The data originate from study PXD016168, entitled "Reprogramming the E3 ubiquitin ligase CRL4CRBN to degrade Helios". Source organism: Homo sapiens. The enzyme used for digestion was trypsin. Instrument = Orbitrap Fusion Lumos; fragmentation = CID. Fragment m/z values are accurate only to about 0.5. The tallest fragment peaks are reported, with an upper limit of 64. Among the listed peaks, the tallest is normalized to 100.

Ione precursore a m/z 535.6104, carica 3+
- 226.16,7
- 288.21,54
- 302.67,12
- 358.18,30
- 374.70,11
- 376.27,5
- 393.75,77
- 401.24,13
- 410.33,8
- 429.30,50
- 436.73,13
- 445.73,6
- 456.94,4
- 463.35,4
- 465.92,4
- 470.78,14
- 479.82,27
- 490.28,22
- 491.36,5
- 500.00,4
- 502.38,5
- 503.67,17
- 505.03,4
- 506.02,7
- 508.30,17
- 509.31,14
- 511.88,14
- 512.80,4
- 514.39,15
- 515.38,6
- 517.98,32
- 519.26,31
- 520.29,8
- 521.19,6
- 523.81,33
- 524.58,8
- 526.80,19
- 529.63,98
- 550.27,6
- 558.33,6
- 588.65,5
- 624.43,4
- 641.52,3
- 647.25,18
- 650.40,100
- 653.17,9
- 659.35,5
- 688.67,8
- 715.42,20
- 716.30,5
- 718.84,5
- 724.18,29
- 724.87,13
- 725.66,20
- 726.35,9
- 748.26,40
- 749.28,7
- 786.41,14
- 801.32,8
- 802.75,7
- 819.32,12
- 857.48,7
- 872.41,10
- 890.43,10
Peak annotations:
ion	m/z
y2 +IR	288.21
y5 +EDD	647.25
y6 +T	748.26
y6(2+)	374.70
y7 +A	819.32
y7(2+)	410.33
y8 +A	890.43
y8(2+)	445.73
y10(2+) +PQ	558.33
b2 +(+229.16)-M(+15.99)L	490.28
b4 +PQ	715.42
b5 +A	786.41
b5(2+)	393.75
b6 +A	857.48
b6(2+)	429.30
b7(2+) +T	479.82
b10(2+) +EDD	659.35
y7-H2O	801.32
y7-H2O(2+)	401.24
y8-H2O	872.41
y8-H2O(2+)	436.73
b7-H2O(2+)	470.78
b10-H2O(2+)	650.40
prec-H2O(3+)	529.63
b2 13C	491.36
b4 13C	716.30
y6 13C	749.28
Sequences that fit:
1) (+229.16)-M(+15.99)LPQAATEDDIR (confidence 0.99)
Formula: C64[13C]4H114N17[15N]O24S; Calculated monoisotopic mass: 1603.8079 Da; Mass error: +0.9 ppm; Explained intensity: 61%; Backbone bonds with an ion: 6 of 11; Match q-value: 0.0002; Protein's organism: Homo sapiens; Observed mass: 1603.809 Da; Order not shown by the fragments: M1-L2, P3-Q4, E8-D10, I11-R12